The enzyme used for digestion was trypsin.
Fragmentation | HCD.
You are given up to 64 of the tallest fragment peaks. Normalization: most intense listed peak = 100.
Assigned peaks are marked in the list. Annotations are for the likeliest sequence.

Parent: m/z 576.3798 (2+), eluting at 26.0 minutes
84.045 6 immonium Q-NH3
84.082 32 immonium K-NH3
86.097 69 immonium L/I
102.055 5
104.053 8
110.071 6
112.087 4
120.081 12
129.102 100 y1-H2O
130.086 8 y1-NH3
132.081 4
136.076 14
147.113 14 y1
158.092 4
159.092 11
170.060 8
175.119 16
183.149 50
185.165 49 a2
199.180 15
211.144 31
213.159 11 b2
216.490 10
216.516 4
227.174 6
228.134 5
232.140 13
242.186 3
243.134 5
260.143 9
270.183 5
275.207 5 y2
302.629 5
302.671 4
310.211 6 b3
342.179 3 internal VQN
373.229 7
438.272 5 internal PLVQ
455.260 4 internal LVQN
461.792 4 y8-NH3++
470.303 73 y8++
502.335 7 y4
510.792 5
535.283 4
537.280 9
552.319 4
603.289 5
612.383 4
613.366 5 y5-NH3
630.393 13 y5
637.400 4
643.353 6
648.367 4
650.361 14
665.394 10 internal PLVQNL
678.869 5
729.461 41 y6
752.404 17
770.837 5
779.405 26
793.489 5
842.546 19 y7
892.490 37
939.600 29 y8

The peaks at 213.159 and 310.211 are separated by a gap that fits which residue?
Here the gap is 97.052, a match for proline (P) with its residue mass of 97.053.

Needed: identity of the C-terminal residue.
Lysine, K.

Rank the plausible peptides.
LVPLVQNLKK (confident, 99%)
Probably mixed in: MKLELAQYR (2+, m/z 576.32): y1 175.119, b2 260.143, b3 373.229, y4 537.280, y5 650.361, y6 779.405, y7 892.490